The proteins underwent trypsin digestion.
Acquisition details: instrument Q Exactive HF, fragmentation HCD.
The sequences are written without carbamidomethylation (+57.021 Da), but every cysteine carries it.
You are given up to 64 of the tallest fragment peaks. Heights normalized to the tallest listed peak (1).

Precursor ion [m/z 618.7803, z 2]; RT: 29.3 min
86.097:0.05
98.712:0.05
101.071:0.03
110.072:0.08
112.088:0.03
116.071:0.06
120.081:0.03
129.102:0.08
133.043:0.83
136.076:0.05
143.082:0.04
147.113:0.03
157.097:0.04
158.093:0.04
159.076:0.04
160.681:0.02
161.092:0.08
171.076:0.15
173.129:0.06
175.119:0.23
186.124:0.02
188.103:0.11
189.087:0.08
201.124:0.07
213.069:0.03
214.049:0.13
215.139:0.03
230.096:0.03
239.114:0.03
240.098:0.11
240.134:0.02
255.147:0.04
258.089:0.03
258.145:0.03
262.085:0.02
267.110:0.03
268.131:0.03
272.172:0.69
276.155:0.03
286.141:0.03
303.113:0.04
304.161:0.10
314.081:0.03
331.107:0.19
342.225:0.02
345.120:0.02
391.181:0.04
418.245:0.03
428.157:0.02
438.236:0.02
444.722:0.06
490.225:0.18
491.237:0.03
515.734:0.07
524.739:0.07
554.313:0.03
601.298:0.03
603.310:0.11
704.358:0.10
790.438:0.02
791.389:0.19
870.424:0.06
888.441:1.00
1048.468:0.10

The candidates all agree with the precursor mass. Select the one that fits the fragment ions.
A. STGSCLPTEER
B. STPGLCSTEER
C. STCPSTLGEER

Answer: C
How many b and y ions does each candidate match? 5 for A, 6 for B and 11 for C.

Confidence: very strong
Peak identities:
86.097  imm L/I
112.088  imm R-17
133.043  imm C(cam)
158.093  y1-17
161.092  a2
171.076  b2-18
175.119  y1
189.087  b2
215.139  internal TL
230.096  internal CP-28
258.089  internal CP
262.085  internal TC
268.131  internal PST-18
286.141  internal PST
304.161  y2
331.107  b3-18
345.120  internal CPS
428.157  b4-18
444.722  y8^2+
490.225  y4
515.734  y9-18^2+
524.739  y9^2+
603.310  y5
704.358  y6
791.389  y7
870.424  y8-18
888.441  y8
1048.468  y9